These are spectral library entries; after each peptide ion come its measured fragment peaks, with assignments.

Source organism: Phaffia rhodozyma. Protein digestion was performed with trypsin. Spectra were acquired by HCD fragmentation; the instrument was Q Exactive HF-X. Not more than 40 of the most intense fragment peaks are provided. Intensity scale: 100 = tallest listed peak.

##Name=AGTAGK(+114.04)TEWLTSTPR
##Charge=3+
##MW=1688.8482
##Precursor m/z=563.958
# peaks
[110.071, 9]
[120.081, 11]
[129.102, 11]
[130.065, 13]
[136.076, 16]
[143.118, 6]
[147.113, 8]
[157.133, 14]
[159.092, 29] [imm W]
[171.113, 8]
[175.119, 13] [y1]
[189.087, 100] [internal TS]
[202.082, 7]
[212.103, 13] [b3-H2O]
[230.114, 9] [b3]
[255.145, 15] [y2-NH3]
[272.124, 6]
[272.173, 16] [y2]
[283.140, 9] [b4-H2O]
[300.167, 6] [internal GK(+114.04)]
[344.160, 6]
[349.701, 8]
[373.219, 8] [y3]
[460.252, 35] [y4]
[462.267, 19]
[537.265, 6] [y9-NH3++]
[543.287, 6] [y5-H2O]
[555.276, 9]
[561.299, 88] [y5]
[575.351, 21]
[652.316, 18]
[674.383, 27] [y6]
[698.395, 10]
[745.345, 11]
[782.413, 6]
[860.462, 9] [y7]
[904.501, 6]
[943.523, 9]
[993.581, 6]
[1090.545, 6] [y9]
Estimated probability: 99%